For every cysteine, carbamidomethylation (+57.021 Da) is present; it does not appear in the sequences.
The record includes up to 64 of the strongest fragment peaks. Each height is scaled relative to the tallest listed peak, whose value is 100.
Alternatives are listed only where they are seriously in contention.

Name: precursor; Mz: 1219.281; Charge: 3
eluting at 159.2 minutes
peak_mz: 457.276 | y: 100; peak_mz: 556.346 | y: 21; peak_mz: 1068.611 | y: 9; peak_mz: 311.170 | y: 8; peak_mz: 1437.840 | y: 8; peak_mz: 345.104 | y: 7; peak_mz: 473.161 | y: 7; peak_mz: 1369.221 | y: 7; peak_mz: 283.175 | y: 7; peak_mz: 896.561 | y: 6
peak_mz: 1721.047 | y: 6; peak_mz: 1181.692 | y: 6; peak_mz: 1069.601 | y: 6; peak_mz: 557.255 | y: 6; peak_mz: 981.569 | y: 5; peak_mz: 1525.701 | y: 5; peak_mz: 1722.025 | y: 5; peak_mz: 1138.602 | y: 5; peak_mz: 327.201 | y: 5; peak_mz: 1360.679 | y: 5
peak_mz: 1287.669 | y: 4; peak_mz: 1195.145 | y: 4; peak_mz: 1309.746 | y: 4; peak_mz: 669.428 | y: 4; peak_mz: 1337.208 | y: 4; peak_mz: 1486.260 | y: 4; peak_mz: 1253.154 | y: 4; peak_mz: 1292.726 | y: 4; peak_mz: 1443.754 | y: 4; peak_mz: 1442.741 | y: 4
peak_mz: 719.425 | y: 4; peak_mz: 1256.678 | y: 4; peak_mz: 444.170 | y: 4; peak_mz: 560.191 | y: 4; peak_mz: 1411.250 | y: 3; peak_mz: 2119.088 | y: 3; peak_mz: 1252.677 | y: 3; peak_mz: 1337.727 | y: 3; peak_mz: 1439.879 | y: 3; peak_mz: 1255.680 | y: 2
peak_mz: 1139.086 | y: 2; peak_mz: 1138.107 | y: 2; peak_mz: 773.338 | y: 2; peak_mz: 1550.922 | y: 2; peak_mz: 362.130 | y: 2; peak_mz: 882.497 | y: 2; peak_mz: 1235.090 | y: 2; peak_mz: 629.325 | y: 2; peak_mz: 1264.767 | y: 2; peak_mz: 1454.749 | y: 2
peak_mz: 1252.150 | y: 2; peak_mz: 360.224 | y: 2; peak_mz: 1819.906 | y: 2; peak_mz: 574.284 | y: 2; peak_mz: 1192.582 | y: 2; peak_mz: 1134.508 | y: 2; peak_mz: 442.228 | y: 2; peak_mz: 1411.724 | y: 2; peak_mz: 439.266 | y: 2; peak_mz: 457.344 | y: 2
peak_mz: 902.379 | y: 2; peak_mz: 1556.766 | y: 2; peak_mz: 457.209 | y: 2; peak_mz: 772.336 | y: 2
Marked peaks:
311.170  internal-VPGG
327.201  b3
345.104  internal-NDD
360.224  y4
442.228  b4
444.170  internal-VNDD
457.276  y5
473.161  internal-NDDQ
556.346  y6
557.255  b5
669.428  y7
719.425  y14++
772.336  b7
896.561  y9
902.379  b8-NH3
1068.611  y11
1138.107  y21++
1138.602  y21++ 13C
1181.692  y12
1252.150  y23++
1255.680  y24-CH4SO++
1287.669  y24++
1292.726  y13-NH3
1309.746  y13
1337.208  y25-CH4SO++
1360.679  y25-NH3++
1369.221  y25++
1437.840  y14
1442.741  y26++
1486.260  y27++
1550.922  y15
1721.047  y17
Proposed peptide: IVNDDQSFYADIYM(+15.99)EDGLIKQIGDNLIVPGGVK - confident
Modified residues: oxidation on M14; Molecular formula: C163H255N39O54S; Monoisotopic mass: 3654.8127 Da; Share of listed intensity explained: 73%; From protein: Dihydropyrimidinase-related protein 3 (Dpysl3, Q62188); Location: 24-56; Residues the ladder does not order: I1-N3, D11-I12, Y13-D16, G17-L18, G23-D24, N25-L26, G30-K33

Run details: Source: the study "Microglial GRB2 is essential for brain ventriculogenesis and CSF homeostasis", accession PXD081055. Material from Mus musculus was analysed. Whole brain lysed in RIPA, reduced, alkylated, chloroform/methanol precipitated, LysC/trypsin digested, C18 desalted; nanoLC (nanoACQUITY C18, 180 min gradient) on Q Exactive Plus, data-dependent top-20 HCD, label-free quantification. Protease for the digest: trypsin. Measured on Q Exactive Plus (HCD).